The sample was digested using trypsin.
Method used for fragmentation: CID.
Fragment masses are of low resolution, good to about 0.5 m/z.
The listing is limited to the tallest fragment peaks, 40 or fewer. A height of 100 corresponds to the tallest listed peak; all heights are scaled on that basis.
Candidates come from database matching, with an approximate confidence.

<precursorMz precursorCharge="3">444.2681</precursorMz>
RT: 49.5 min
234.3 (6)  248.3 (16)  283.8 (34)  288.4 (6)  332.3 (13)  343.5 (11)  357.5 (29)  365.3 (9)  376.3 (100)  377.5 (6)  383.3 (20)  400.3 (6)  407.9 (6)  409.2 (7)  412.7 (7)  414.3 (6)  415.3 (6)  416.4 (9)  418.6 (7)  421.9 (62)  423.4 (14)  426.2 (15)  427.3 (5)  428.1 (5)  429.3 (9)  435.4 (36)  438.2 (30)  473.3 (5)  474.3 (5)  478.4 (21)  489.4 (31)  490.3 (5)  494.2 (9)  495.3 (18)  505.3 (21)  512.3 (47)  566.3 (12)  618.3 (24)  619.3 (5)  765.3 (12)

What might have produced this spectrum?
(tmt)-QHAFELK(tmt), near certain, 98%

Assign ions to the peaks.
376.3 → y1
489.4 → y2
618.3 → y3
383.3 → y4^2
495.3 → b2
248.3 → b2^2
566.3 → b3
283.8 → b3^2
357.5 → b4^2
421.9 → b5^2
412.7 → b5-H2O^2
478.4 → b6^2 or y6-H2O^2
438.2 → p-H2O^3
377.5 → y1 iso1
490.3 → y2 iso1
619.3 → y3 iso1

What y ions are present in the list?
y1, y2, y3 and y4.

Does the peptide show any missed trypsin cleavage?
No site was missed.

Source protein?
AP-4 complex subunit epsilon-1 (Ap4e1, Q80V94), residues 587 to 593.